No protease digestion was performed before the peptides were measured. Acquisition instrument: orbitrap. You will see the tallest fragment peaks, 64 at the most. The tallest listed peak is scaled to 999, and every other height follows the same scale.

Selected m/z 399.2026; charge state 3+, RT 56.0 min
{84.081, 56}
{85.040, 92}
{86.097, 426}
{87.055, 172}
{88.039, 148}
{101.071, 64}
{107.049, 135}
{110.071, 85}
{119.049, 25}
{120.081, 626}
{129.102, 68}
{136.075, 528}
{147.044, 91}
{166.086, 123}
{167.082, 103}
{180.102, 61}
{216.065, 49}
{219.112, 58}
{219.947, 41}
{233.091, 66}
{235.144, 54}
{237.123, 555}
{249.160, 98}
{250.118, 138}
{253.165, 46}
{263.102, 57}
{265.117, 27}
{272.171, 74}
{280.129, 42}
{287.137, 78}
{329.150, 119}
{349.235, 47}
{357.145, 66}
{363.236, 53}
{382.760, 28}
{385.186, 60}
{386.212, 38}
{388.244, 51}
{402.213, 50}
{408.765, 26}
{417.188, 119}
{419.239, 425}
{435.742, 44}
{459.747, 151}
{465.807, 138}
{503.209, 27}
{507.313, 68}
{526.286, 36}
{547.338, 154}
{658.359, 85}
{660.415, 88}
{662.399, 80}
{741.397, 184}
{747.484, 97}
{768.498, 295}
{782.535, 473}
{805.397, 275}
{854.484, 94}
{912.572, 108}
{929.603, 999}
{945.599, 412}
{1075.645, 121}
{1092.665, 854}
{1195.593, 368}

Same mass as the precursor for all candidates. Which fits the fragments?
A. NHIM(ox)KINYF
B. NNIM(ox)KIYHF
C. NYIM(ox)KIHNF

Result: C, NYIM(ox)KIHNF. The number of matched b and y ions is 2 for A, 1 for B and 6 for C.

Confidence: 99%
Fragment ions:
84.081,immonium K-NH3
86.097,immonium L/I
87.055,a1
110.071,immonium H
120.081,immonium F
136.075,immonium Y
166.086,y1
250.118,a2
263.102,y2-NH3
280.129,y2
417.188,y3
459.747,y7++
658.359,y5
805.397,y6
854.484,y7-CH4SO
1195.593,precursor